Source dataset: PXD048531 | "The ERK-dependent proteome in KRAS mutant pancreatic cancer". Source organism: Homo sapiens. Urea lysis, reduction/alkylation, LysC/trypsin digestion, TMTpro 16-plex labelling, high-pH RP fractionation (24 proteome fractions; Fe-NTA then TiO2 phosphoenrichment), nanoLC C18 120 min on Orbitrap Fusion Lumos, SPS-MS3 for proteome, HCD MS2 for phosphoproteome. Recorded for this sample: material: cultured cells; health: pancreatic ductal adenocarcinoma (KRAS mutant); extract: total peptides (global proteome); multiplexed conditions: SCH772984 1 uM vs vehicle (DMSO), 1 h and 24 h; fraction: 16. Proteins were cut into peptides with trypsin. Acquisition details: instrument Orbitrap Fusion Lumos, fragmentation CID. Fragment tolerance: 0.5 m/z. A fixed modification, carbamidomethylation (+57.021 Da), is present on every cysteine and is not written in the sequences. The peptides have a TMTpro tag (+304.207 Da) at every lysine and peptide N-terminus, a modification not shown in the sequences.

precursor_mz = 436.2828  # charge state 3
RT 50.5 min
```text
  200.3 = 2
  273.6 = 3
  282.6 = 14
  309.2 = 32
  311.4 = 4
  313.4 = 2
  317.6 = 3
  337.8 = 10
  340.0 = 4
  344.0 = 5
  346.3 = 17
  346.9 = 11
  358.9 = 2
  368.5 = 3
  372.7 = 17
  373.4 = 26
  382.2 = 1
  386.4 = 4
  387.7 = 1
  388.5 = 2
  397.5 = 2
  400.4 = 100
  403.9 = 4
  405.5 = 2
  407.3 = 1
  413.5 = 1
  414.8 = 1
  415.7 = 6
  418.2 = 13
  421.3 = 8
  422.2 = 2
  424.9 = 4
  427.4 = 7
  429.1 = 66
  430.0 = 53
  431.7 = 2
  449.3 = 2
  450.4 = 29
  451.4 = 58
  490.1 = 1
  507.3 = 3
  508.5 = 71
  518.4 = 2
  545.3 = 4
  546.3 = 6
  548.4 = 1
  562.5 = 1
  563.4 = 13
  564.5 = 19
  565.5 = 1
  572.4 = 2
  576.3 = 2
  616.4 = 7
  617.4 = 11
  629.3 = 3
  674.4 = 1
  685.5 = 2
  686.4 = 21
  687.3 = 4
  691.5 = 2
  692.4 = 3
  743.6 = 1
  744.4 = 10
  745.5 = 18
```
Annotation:
y_1 +K: 451.4
y_2 +G: 508.5
y_4 2+ +GL: 340.0
y_5 2+ +G: 368.5
y_6 2+ +V: 418.2
b_3 +APV: 572.4
b_4 +G: 629.3
b_5 +G: 686.4
b_5 2+: 344.0
b_6 2+ +L: 400.4
b_7 2+ +G: 429.1
b_5 13C: 687.3
First choice: APVGGLGK
Match probability: 90%
Competing matches: PGLNGLK (confidence 5%)
More than one peptide fits the precursor and some of the fragments.
Modifications: only the fixed ones; Monoisotopic mass: 1305.8266 Da; Error: +0.0 ppm; Matched intensity: 48%; From protein: Ubiquitin-protein ligase E3A (UBE3A, Q05086); Precursor neutral mass: 1305.827 Da; Order not shown by the fragments: A1-P2